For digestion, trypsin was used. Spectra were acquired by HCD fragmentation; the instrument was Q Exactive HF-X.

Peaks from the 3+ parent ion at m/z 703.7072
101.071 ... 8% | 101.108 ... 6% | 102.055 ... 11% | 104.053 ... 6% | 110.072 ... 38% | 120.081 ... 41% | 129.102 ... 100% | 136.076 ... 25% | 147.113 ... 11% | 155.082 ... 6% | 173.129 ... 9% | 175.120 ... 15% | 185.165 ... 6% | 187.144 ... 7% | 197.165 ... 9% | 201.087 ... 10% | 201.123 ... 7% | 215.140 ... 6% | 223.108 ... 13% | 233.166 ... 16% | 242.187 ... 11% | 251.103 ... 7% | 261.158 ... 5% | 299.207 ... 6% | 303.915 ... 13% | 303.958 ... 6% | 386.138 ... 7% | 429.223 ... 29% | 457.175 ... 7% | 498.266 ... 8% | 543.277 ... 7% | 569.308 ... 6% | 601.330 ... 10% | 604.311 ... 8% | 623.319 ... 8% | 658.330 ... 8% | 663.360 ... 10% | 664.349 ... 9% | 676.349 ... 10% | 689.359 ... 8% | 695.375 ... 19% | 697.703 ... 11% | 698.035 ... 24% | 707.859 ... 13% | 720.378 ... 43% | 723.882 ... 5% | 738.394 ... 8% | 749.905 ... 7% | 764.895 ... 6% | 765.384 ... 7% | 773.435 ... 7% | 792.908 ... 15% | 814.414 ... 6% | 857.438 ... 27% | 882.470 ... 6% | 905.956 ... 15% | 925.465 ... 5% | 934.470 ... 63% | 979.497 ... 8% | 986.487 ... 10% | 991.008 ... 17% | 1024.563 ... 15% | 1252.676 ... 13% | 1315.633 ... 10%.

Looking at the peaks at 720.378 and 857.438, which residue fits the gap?
They sit 137.060 apart, and that matches histidine (H) (residue mass 137.059).

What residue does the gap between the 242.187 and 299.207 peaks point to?
gap=57.020; residue=glycine (G); residue mass=57.021

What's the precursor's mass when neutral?
In daltons, 2108.100, from (m/z − 1.00728) × 3.

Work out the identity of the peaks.
175.12: y1; 663.36: y6; 720.38: y7; 857.44: y8; 429.22: y8²⁺; 986.49: y9; 543.28: y10²⁺; 1315.63: y12; 658.33: y12²⁺; 707.86: y13²⁺; 792.91: y15²⁺; 905.96: y17²⁺; 604.31: y17³⁺; 934.47: y18²⁺; 623.32: y18³⁺; 991.01: y19²⁺; 242.19: b2; 299.21: b3; 1024.56: b10; 1252.68: b12; 695.38: b13²⁺; 723.88: b14²⁺; 882.47: b17²⁺; 925.47: y18-H2O²⁺; 101.11: a1; 697.70: parent-H2O³⁺; 698.04: parent-NH3³⁺; 155.08: int GP; 173.13: int VT-CO; 201.12: int VT; 233.17: int FL-CO; 261.16: int FL; 102.06: imm(E); 110.07: imm(H); 120.08: imm(F)

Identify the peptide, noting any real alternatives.
KIGPEGLVTEVEHGGFLGNR (firm)